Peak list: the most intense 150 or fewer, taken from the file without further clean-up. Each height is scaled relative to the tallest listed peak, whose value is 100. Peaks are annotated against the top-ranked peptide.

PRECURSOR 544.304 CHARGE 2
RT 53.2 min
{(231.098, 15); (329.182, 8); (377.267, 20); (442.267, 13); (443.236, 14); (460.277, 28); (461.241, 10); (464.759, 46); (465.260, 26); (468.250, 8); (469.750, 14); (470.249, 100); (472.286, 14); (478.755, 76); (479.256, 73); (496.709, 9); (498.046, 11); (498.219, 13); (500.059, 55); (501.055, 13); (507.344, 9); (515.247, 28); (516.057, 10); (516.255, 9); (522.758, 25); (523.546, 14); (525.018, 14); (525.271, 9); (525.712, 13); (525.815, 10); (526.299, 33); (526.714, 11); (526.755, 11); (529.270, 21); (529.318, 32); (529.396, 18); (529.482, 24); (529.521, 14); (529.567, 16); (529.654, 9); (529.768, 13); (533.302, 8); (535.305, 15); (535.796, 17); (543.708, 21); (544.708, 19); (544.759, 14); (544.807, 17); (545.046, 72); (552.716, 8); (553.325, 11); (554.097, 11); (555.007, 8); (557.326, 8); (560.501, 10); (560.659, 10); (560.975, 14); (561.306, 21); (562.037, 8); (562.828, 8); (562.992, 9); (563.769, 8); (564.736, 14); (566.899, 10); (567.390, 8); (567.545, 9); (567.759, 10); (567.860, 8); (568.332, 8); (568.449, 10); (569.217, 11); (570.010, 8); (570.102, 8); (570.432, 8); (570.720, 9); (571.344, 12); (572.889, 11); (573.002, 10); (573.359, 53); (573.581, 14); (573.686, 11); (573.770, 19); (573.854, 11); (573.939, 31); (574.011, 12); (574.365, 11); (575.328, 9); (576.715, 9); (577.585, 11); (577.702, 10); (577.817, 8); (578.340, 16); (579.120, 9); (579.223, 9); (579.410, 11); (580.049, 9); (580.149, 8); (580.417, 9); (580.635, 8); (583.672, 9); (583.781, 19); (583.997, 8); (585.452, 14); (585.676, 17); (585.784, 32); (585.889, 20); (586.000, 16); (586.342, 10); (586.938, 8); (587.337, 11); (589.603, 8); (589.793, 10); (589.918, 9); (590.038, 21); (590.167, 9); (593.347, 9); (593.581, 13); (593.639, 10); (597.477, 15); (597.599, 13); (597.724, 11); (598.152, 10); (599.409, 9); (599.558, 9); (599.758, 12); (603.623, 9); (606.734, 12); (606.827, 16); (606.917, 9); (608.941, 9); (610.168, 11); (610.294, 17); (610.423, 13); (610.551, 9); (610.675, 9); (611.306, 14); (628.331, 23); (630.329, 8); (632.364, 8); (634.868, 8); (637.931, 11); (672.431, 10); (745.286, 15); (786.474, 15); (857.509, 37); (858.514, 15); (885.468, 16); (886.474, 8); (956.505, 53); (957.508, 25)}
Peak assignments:
460.28 → y4
573.36 → y5
672.43 → y6
786.47 → y7
857.51 → y8
231.10 → b2
515.25 → b5
628.33 → b6
885.47 → b8
443.24 → b8^2
956.51 → b9
478.76 → b9^2
442.27 → y4-18
498.22 → b5-17
611.31 → b6-17
469.75 → b9-18^2
329.18 → internal KEA
479.26 → b9^2+i
858.51 → y8+i
886.47 → b8+i
957.51 → b9+i
Match: TEANVIKEAL (99%)
Chemical formula: C47H82N12O17 | Intensity explained: 23% | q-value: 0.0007 | Protein match: Nuclear receptor coactivator 7 (NCOA7, Q8NI08) | Protein positions: 597-606 | Stretches of unproven order: T1-E2, K7-E8

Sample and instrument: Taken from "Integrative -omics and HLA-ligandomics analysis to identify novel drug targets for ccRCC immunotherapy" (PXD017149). organism=Homo sapiens. Experimental condition: material: non-tumor kidney tissue; clinical group: non-tumor tissue of ccRCC patient. The analysis was done without digesting the sample with a protease. Acquisition: CID on LTQ Orbitrap.